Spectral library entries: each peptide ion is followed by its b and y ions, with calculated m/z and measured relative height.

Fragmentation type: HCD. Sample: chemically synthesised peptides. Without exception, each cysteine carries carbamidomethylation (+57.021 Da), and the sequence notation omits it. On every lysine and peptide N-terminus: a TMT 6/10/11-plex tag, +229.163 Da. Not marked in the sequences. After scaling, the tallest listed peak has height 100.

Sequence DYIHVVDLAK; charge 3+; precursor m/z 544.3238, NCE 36
379.7054 ... 100 b4(2+)
621.3445 ... 98 b3
774.4922 ... 42 y5
675.4238 ... 40 y4
447.3128 ... 28 y2
560.3969 ... 27 y3
508.2605 ... 24 b2
758.4034 ... 21 b4
376.2757 ... 20 y1
536.2872 ... 19 b7(2+)
429.2396 ... 14 b5(2+)
873.5607 ... 8 y6
345.1971 ... 5 b1
478.7738 ... 4 b6(2+)
857.4719 ... 1 b5

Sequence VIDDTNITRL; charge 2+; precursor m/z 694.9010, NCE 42
329.2386 ... 100 b1
672.3766 ... 87 b4
717.4254 ... 80 y6
887.4672 ... 67 b6
557.3496 ... 60 b3
832.4523 ... 42 y7
442.3227 ... 34 b2
773.4243 ... 32 b5
947.4792 ... 25 y8
389.2507 ... 18 y3
1060.5634 ... 18 y9
288.2030 ... 15 y2
502.3347 ... 7 y4
1000.5513 ... 7 b7
1101.5989 ... 7 b8
132.1019 ... 2 y1

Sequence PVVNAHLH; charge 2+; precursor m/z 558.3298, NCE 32
156.0768 ... 100 y1
424.2530 ... 93 b6(2+)
710.4398 ... 59 b5
847.4988 ... 51 b6
269.1608 ... 35 y2
960.5828 ... 34 b7
480.7950 ... 26 b7(2+)
639.4027 ... 16 b4
525.3598 ... 7 b3
406.2197 ... 6 y3
426.2914 ... 6 b2
477.2568 ... 2 y4
690.3682 ... 2 y6
591.2997 ... 1 y5

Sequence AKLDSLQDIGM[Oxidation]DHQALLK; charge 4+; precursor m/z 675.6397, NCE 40
665.3926 ... 100 b8(2+)
443.7917 ... 51 b4(2+)
376.2757 ... 49 y1
673.4810 ... 47 y4
489.3598 ... 39 y2
602.4438 ... 29 y3
750.4453 ... 17 b10(2+)
607.8791 ... 16 b7(2+)
721.9346 ... 14 b9(2+)
801.5396 ... 14 y5
487.3078 ... 13 b5(2+)
543.8498 ... 13 b6(2+)
881.4765 ... 6 b12(2+)
301.2073 ... 5 b1
886.5762 ... 5 b4
329.7362 ... 4 b2(2+)
469.8029 ... 4 y6(2+)
386.2783 ... 3 b3(2+)
973.6083 ... 3 b5
1329.7778 ... 3 b8
633.6730 ... 2 b13(3+)
823.9630 ... 2 b11(2+)
938.5984 ... 2 y6
1086.6923 ... 2 b6
907.4876 ... 1 y14(2+)
1214.7509 ... 1 b7

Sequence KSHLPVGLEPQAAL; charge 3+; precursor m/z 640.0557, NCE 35
710.4398 ... 100 b9(2+)
589.3765 ... 35 b7(2+)
645.9185 ... 35 b8(2+)
462.8052 ... 34 b4(2+)
560.8658 ... 17 b6(2+)
924.6031 ... 11 b4
406.2632 ... 10 b3(2+)
203.1390 ... 7 y2
132.1019 ... 6 y1
822.9955 ... 6 b11(2+)
811.5190 ... 5 b3
499.2875 ... 4 y5
511.3316 ... 4 b5(2+)
758.9662 ... 4 b10(2+)
587.4281 ... 2 b1
858.5141 ... 1 b12(2+)
1419.8724 ... 1 b9

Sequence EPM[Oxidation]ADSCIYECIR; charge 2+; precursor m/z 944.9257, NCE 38
359.2128 ... 100 b1
1100.4863 ... 37 y8
175.1190 ... 22 y1
448.2337 ... 17 y3
1286.5504 ... 10 y10
740.3396 ... 9 y5
456.2656 ... 6 b2
577.2762 ... 6 y4
853.4236 ... 6 y6
1013.4543 ... 6 y7
1215.5133 ... 6 y9
288.2030 ... 5 y2
789.3651 ... 4 b5
1036.4277 ... 3 b7
603.3010 ... 2 b3
765.8229 ... 2 y12(2+)
1149.5117 ... 2 b8
1530.6385 ... 1 y12

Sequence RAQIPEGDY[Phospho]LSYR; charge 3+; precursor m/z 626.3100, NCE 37
548.8011 ... 100 b8(2+)
293.1871 ... 71 b3(2+)
175.1190 ... 65 y1
462.7769 ... 54 b6(2+)
1179.4718 ... 44 y9
953.3765 ... 43 y7
590.2396 ... 37 y9(2+)
670.3159 ... 37 b9(2+)
349.7292 ... 36 b4(2+)
698.4510 ... 32 b4
781.3280 ... 32 y5
585.3670 ... 25 b3
457.3084 ... 22 b2
398.2556 ... 21 b5(2+)
338.1823 ... 20 y2
425.2143 ... 20 y3
538.2984 ... 13 y4
193.6393 ... 12 b1(2+)
1082.4191 ... 12 y8
726.8579 ... 11 b10(2+)
491.2876 ... 10 b7(2+)
229.1579 ... 8 b2(2+)
896.3550 ... 8 y6
770.3740 ... 7 b11(2+)
386.2713 ... 6 b1
851.9056 ... 5 b12(2+)
477.1919 ... 3 y7(2+)
924.5464 ... 3 b6
1096.5948 ... 3 b8
1292.5559 ... 2 y10

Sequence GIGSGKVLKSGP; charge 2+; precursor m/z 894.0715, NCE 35
764.5131 ... 100 b9(2+)
836.5399 ... 94 b11(2+)
808.0291 ... 87 b10(2+)
400.2757 ... 43 b2
617.3820 ... 38 y4
694.4373 ... 36 y10(2+)
287.1917 ... 29 b1
1387.8673 ... 28 y10
1057.6770 ... 27 b7
750.9793 ... 24 y11(2+)
958.6086 ... 24 b6
730.4661 ... 23 y5
1170.7611 ... 22 b8
829.5345 ... 21 y6
665.9266 ... 17 y9(2+)